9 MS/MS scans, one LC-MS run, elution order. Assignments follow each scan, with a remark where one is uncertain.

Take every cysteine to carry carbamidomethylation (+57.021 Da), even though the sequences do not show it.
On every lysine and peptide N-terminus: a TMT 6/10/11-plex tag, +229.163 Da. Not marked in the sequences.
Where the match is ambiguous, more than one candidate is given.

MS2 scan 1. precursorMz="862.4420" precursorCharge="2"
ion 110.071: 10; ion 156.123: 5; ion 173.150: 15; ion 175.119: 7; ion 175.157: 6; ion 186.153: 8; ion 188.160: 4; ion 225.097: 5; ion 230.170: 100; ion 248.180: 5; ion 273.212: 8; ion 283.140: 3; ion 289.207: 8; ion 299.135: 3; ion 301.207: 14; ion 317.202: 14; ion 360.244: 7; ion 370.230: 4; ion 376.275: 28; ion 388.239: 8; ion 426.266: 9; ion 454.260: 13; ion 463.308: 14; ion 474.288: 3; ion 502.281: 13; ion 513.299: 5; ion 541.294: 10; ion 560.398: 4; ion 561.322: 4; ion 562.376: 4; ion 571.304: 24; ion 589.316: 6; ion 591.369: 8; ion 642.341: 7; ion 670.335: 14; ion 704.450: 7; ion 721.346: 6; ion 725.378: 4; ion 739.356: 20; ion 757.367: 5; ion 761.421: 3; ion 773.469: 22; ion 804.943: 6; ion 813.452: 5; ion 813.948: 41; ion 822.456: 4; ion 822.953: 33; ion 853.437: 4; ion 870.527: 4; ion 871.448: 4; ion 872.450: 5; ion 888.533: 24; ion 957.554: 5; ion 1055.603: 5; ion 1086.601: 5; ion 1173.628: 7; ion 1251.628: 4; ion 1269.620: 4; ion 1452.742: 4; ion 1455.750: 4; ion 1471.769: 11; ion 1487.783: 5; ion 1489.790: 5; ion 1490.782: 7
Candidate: ASNS[Phospho]PGQPNSVK (confidence 0.99)
Peak labels:
| m/z | ion |
|---|---|
| 230.170 | cleaved tag |
| 376.275 | y1 |
| 571.304 | b4-H3PO4 |
| 773.469 | y5 |
| 301.207 | b1 |
| 502.281 | b3 |
| 388.239 | b2 |
| 273.212 | a1 |
| 360.244 | a2 |
| 813.452 | prec-H3PO4++ |
| 1055.603 | y8 |
| 725.378 | b6-H3PO4 |
| 853.437 | prec-H2O++ |
| 562.376 | y3 |
| 370.230 | b2-H2O |
| 474.288 | a3 |
| 283.140 | internal PGQ |
| 299.135 | internal PNS |

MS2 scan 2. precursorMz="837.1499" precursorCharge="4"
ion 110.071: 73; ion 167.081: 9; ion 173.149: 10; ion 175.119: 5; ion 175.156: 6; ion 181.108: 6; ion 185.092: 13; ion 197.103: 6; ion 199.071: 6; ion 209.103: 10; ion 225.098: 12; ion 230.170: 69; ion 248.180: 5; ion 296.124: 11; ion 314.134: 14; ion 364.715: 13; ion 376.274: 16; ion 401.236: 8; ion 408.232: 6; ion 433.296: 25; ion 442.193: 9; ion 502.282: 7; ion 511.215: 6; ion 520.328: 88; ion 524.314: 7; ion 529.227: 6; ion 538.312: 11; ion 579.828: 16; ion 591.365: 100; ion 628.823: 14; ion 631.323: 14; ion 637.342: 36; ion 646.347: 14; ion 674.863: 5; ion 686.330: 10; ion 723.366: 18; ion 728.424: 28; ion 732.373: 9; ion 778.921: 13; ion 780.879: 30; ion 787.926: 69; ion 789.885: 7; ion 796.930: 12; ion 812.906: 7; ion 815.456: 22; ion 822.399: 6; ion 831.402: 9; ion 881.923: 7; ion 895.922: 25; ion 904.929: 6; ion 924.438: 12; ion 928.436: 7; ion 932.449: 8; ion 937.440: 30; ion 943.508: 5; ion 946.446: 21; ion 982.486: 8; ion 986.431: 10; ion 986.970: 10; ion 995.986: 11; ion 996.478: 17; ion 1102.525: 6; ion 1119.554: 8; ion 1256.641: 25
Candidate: GNTESKT[Phospho]DGDDTETVPSEQSHASGK selected as M+1 (confidence 0.70); GNTES[Phospho]KTDGDDTETVPSEQSHASGK selected as M+1 (confidence 0.15); GNTESKTDGDDT[Phospho]ETVPSEQSHASGK selected as M+1 (confidence 0.10)
Localization is not certain.
Peak labels for the leading candidate:
| m/z | ion |
|---|---|
| 591.365 | y4 |
| 520.328 | y3 |
| 110.071 | imm H |
| 230.170 | cleaved tag |
| 637.342 | b8-H3PO4++ |
| 780.879 | b11-H3PO4++ |
| 728.424 | y5 |
| 433.296 | y2 |
| 895.922 | b13-H3PO4++ |
| 815.456 | y6 |
| 946.446 | b14-H3PO4++ |
| 723.366 | b10-H3PO4++ |
| 376.274 | y1 |
| 579.828 | b7-H3PO4++ |
| 628.823 | b7++ |
| 631.323 | b4 |
| 314.134 | internal PSE |
| 185.092 | internal PS |
| 364.715 | y5++ |
| 225.098 | internal SH |
| 995.986 | b15-H3PO4++ |
| 296.124 | internal PSE-H2O |
| 538.312 | b6++ |
| 986.431 | b14-H2O++ |
| 209.103 | internal HA |
| 686.330 | b8++ |
| 167.081 | internal PS-H2O |
| 831.402 | b12-H3PO4++ |
| 442.193 | internal PSEQ |
| 401.236 | b2 |
| 502.282 | b3 |
| 197.103 | internal SH-CO |
| 181.108 | internal HA-CO |
| 408.232 | y6++ |
| 529.227 | internal PSEQS |
| 943.508 | y7 |

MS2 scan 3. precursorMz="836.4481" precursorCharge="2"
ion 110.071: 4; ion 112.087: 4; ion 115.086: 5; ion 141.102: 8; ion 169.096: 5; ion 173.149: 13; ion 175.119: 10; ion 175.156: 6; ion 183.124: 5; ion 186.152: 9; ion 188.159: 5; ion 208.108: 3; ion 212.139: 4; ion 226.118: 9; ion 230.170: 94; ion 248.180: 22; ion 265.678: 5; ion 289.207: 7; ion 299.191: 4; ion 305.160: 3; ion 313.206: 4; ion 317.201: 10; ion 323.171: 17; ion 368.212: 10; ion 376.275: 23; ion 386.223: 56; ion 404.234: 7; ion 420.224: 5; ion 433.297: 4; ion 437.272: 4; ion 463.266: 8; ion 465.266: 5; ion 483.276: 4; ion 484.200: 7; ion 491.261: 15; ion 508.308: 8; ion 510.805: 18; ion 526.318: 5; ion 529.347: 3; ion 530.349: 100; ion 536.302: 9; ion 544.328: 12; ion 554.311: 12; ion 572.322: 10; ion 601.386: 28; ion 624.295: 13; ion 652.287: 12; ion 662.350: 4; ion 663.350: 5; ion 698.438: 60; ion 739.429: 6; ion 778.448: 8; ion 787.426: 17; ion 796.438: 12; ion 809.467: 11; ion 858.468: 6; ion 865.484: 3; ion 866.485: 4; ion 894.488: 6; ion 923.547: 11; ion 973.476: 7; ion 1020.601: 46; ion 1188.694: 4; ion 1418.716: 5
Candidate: SS[Phospho]PAPPQPAPGK (confidence 0.98)
Peak labels:
| m/z | ion |
|---|---|
| 530.349 | y3 |
| 230.170 | cleaved tag |
| 698.438 | y5 |
| 386.223 | b2-H3PO4 |
| 1020.601 | y8 |
| 601.386 | y4 |
| 376.275 | y1 |
| 510.805 | y8++ |
| 323.171 | internal PPQ |
| 491.261 | internal PAPPQ |
| 624.295 | a4 |
| 652.287 | b4 |
| 554.311 | b4-H3PO4 |
| 809.467 | y6-NH3 |
| 923.547 | y7 |
| 317.201 | b1 |
| 226.118 | internal PQ |
| 141.102 | internal PA-CO |
| 289.207 | a1 |
| 484.200 | b2 |
| 169.096 | internal PA |
| 420.224 | internal PPQP |
| 483.276 | b3-H3PO4 |
| 1188.694 | y10 |
| 433.297 | y2 |

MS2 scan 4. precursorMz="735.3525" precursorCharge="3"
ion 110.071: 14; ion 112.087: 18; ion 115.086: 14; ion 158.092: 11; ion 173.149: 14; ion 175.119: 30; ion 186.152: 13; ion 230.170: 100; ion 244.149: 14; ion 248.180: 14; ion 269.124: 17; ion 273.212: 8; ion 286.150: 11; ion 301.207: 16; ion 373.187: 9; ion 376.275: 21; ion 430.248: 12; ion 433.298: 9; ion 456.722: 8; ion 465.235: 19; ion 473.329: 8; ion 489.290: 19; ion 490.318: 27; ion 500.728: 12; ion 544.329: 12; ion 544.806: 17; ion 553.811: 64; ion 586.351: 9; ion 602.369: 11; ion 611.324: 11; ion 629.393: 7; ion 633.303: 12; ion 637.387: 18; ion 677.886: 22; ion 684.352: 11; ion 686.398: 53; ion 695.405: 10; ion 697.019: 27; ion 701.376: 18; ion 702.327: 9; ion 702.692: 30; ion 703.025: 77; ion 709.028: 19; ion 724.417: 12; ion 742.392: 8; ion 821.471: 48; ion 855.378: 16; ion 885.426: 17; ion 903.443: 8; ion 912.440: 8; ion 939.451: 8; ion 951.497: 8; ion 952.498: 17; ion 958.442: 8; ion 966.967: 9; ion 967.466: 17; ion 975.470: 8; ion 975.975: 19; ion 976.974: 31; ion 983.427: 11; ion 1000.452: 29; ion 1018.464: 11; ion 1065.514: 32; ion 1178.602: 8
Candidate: AERDS[Phospho]DDERPSFGGK (confidence 0.99)
Peak labels:
| m/z | ion |
|---|---|
| 230.170 | cleaved tag |
| 553.811 | y8++ |
| 821.471 | y6 |
| 702.692 | prec-H3PO4+++ |
| 1000.452 | b7-H3PO4 |
| 490.318 | y3 |
| 376.275 | y1 |
| 489.290 | y7++ |
| 701.376 | b4 |
| 637.387 | y4 |
| 112.087 | imm R-NH3 |
| 885.426 | b6-H3PO4 |
| 544.806 | y8-H2O++ |
| 301.207 | b1 |
| 430.248 | b2 |
| 500.728 | b7-H3PO4++ |
| 724.417 | y5 |
| 611.324 | y9++ |
| 684.352 | b4-NH3 |
| 433.298 | y2 |
| 586.351 | b3 |
| 273.212 | a1 |

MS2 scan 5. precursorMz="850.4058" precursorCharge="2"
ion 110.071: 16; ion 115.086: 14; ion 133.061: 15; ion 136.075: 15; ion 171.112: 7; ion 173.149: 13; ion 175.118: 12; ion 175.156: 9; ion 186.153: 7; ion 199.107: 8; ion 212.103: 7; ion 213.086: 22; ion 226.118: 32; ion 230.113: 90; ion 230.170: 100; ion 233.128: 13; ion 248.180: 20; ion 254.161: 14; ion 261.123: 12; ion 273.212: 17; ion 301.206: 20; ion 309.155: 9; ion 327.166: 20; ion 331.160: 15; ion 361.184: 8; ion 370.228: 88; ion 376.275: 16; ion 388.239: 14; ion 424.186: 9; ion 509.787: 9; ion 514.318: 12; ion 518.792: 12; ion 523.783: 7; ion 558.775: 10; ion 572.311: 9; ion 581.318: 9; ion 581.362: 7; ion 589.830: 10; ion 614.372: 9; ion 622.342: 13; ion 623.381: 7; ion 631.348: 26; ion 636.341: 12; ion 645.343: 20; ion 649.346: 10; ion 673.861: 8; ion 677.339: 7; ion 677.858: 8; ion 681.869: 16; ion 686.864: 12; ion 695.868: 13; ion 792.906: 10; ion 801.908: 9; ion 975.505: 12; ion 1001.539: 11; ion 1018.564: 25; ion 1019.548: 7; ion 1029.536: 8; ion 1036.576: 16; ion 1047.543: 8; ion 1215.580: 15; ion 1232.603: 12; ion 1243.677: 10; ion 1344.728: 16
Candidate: AS[Phospho]PRPYYPQTPN (confidence 0.99)
Peak labels:
| m/z | ion |
|---|---|
| 230.170 | cleaved tag |
| 230.113 | y2 |
| 370.228 | b2-H3PO4 |
| 213.086 | y2-NH3 |
| 301.206 | b1 |
| 327.166 | internal PQT |
| 273.212 | a1 |
| 331.160 | y3 |
| 1215.580 | y10-NH3 |
| 133.061 | y1 |
| 136.075 | imm Y |
| 1232.603 | y10 |
| 636.341 | b9-H3PO4++ |
| 686.864 | b10-H3PO4++ |
| 424.186 | internal PYY |
| 309.155 | internal PQT-H2O |
| 572.311 | b8-H3PO4++ |
| 523.783 | b7-H3PO4++ |
| 212.103 | y2-H2O |
| 677.339 | internal PRPYY |
| 623.381 | b4-H3PO4 |

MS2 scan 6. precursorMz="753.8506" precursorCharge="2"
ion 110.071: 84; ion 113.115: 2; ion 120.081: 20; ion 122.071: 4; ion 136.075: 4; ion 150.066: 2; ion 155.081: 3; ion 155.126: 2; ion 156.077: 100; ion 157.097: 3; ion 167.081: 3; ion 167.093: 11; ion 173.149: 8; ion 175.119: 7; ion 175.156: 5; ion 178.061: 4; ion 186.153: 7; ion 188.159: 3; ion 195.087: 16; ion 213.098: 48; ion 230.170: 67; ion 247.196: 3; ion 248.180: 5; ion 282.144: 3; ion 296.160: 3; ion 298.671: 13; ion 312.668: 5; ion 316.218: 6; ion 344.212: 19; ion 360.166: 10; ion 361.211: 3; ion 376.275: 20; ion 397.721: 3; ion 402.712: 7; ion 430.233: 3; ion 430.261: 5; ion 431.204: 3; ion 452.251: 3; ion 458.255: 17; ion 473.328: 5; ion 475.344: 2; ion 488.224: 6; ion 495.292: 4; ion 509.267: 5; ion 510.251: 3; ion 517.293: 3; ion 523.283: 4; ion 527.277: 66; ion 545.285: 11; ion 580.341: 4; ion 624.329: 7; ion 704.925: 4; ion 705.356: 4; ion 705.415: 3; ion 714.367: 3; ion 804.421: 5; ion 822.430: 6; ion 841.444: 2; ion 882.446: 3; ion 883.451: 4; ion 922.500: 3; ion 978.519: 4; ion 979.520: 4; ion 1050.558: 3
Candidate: NNS[Phospho]PPTVGAFGH (confidence 0.95)
Peak labels:
| m/z | ion |
|---|---|
| 156.077 | y1 |
| 110.071 | imm H |
| 230.170 | cleaved tag |
| 527.277 | b3-H3PO4 |
| 213.098 | y2 |
| 120.081 | imm F |
| 344.212 | b1 |
| 458.255 | b2 |
| 195.087 | y2-H2O |
| 360.166 | y3 |
| 624.329 | b4-H3PO4 |
| 488.224 | y5 |
| 822.430 | b6-H3PO4 |
| 316.218 | a1 |
| 430.261 | a2 |
| 523.283 | internal PPTVGA |
| 979.520 | b8-H3PO4 13C |
| 978.519 | b8-H3PO4 |
| 157.097 | internal VG |
| 882.446 | y9 |
| 296.160 | internal PPT |
| 452.251 | internal PPTVG |
| 431.204 | y4 |

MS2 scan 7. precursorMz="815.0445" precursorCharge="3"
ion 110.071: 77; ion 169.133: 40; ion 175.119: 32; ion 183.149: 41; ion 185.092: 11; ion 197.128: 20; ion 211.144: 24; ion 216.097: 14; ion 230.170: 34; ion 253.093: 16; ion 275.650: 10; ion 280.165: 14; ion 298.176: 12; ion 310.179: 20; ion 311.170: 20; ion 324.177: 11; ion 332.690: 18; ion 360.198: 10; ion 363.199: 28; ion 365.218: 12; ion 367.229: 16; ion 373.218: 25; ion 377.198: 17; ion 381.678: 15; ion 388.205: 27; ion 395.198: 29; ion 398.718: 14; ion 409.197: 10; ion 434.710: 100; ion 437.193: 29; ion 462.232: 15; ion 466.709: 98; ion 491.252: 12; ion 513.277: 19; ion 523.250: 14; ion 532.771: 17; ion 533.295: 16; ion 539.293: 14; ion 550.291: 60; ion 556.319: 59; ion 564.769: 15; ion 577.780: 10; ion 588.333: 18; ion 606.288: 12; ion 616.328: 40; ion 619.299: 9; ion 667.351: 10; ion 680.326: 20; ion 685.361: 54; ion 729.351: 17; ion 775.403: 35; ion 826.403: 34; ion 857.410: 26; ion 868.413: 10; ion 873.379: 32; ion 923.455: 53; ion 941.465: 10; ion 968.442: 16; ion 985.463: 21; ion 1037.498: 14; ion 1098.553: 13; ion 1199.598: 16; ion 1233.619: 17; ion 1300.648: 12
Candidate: S[Phospho]FSM[Oxidation]HDLTTIQGDEPVGQR (confidence 0.60); SFS[Phospho]M[Oxidation]HDLTTIQGDEPVGQR (confidence 0.40)
Localization is not certain.
Peak labels for the leading candidate:
| m/z | ion |
|---|---|
| 466.709 | b6-H3PO4++ |
| 110.071 | imm H |
| 556.319 | y5 |
| 685.361 | y6 |
| 230.170 | cleaved tag |
| 175.119 | y1 |
| 857.410 | y8 |
| 985.463 | y9 |
| 680.326 | b4-H3PO4 |
| 533.295 | b3-H3PO4 |
| 1199.598 | y11 |
| 968.442 | y9-NH3 |
| 539.293 | y5-NH3 |
| 523.250 | b7-H3PO4++ |
| 1098.553 | y10 |
| 1300.648 | y12 |
| 667.351 | y6-H2O |
| 409.197 | b5-H3PO4++ |
| 360.198 | y3 |

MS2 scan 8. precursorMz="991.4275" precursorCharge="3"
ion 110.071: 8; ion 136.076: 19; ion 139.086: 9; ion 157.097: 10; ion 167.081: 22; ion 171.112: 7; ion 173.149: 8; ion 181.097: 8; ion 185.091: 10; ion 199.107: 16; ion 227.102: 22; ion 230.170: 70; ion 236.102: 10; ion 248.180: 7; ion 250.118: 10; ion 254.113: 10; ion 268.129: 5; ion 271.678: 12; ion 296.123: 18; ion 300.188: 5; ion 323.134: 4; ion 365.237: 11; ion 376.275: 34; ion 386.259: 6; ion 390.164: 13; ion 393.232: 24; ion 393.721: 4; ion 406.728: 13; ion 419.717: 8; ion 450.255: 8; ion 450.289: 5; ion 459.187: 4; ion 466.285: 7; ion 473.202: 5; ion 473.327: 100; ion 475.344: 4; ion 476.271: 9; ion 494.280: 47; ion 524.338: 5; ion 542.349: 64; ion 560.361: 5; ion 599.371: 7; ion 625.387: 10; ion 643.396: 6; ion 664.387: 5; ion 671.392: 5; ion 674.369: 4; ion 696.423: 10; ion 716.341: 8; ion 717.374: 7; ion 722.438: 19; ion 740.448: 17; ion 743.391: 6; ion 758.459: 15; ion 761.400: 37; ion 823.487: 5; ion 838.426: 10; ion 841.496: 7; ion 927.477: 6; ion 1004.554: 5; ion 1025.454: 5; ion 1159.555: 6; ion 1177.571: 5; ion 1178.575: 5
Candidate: YTPTS[Phospho]PSYS[Phospho]PSSPEYTPT[Phospho]SPK (confidence 0.30); YTPTS[Phospho]PSYSPSS[Phospho]PEYTPT[Phospho]SPK (confidence 0.20); YTPTS[Phospho]PS[Phospho]YSPSSPEYTPT[Phospho]SPK (confidence 0.10); YTPT[Phospho]S[Phospho]PSYSPSSPEYTPTS[Phospho]PK (confidence 0.10); other (confidence 0.30)
Localization is not certain.
Peak labels for the leading candidate:
| m/z | ion |
|---|---|
| 473.327 | y2 |
| 230.170 | cleaved tag |
| 542.349 | y3-H2O |
| 494.280 | b2 |
| 761.400 | b5-H3PO4 |
| 376.275 | y1 |
| 393.232 | b1 |
| 227.102 | internal PE |
| 167.081 | internal PS-H2O |
| 136.076 | imm Y |
| 740.448 | y5-H3PO4 |
| 199.107 | internal TP |
| 390.164 | internal PEY |
| 271.678 | y3-H2O++ |
| 365.237 | a1 |
| 838.426 | y5 |
| 185.091 | internal PS |
| 157.097 | internal PS-CO |
| 476.271 | b2-H2O |
| 419.717 | y5++ |
| 181.097 | internal TP-H2O |
| 466.285 | a2 |
| 841.496 | y6-H3PO4 |
| 171.112 | internal TP-CO |
| 643.396 | y4-H3PO4 |
| 560.361 | y3 |
| 1025.454 | b7-H2O |
| 1004.554 | y7-H3PO4 |
| 674.369 | b4-H2O |

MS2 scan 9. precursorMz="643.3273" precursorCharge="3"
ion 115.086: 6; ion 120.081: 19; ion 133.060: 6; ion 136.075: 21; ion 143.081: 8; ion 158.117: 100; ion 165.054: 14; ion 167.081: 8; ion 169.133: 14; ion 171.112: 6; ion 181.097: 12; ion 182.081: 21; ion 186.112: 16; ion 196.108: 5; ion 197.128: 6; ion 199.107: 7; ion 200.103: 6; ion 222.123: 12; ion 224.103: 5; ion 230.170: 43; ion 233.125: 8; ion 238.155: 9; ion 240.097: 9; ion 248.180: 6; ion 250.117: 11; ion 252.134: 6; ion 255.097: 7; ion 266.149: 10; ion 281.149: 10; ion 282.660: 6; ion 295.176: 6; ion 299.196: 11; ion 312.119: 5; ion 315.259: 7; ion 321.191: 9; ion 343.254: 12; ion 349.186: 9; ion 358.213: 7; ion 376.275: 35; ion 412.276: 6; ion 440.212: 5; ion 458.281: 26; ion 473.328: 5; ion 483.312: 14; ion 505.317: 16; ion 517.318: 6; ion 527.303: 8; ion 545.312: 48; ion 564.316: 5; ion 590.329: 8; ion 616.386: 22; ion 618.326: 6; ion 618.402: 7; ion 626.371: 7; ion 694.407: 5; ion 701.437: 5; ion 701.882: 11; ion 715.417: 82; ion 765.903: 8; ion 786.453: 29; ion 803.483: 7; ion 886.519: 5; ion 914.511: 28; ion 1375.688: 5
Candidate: IDSVAAQPTATS[Phospho]PVVY (confidence 0.75); IDSVAAQPT[Phospho]ATSPVVY (confidence 0.10); IDSVAAQPTAT[Phospho]SPVVY (confidence 0.10)
Localization is not certain.
Peak labels for the leading candidate:
| m/z | ion |
|---|---|
| 715.417 | b5 |
| 545.312 | b3 |
| 230.170 | cleaved tag |
| 786.453 | b6 |
| 914.511 | b7 |
| 458.281 | b2 |
| 182.081 | y1 |
| 136.075 | imm Y |
| 343.254 | b1 |
| 281.149 | y2 |
| 527.303 | b3-H2O |
| 626.371 | b4-H2O |
| 315.259 | a1 |
| 517.318 | a3 |
| 886.519 | a7 |

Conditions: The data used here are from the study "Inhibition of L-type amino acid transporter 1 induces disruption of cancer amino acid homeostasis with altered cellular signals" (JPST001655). Biological source: Homo sapiens. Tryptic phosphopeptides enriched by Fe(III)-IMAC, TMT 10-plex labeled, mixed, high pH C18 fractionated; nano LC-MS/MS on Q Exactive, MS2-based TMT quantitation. Sample details: material: biliary tract cancer cells; strain: KKU-100; time: 15 min; extract: Fe(III)-IMAC phosphopeptide enrichment. Digestion: trypsin. For these measurements the instrument was Q Exactive.